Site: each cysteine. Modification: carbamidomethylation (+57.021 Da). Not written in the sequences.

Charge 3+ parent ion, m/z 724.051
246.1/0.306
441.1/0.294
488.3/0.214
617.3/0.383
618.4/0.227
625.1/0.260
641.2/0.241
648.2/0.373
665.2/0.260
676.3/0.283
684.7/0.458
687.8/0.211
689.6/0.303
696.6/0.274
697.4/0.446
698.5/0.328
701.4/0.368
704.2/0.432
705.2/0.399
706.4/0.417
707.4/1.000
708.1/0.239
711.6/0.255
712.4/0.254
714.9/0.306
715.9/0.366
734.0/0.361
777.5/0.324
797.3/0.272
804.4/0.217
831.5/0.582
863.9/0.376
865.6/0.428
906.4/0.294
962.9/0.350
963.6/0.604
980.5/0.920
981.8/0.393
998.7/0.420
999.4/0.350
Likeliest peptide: GQAAIALATGEAAEIVSEELAR
Probability correct: 90%
Could also be: none close
Modified residues: none | Elemental formula: C92H156N26O34 | Matched intensity: 36% | Observed mass: 2169.131 Da | Order not fixed by the main ion series: G1-I5, A6-L7, G10-I15
Ions assigned:
246.1 y2
441.1 b5
488.3 y4
617.3 y5
625.1 b7
684.7 b15 2+
687.8 y13 2+
696.6 b8
704.2 y6
734.0 b16 2+
777.5 b17 2+
797.3 b9
865.6 y17 2+
906.4 b19 2+
962.9 b20 2+
998.7 b21 2+

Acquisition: Untargeted LC-MS runs of samples labelled Opuntia (prickly pear cactus), in two groups coded E and EndoR that were acquired on different occasions. Digested with trypsin. Fragmentation technique: CID. Expect fragment mass errors of up to 0.5 m/z.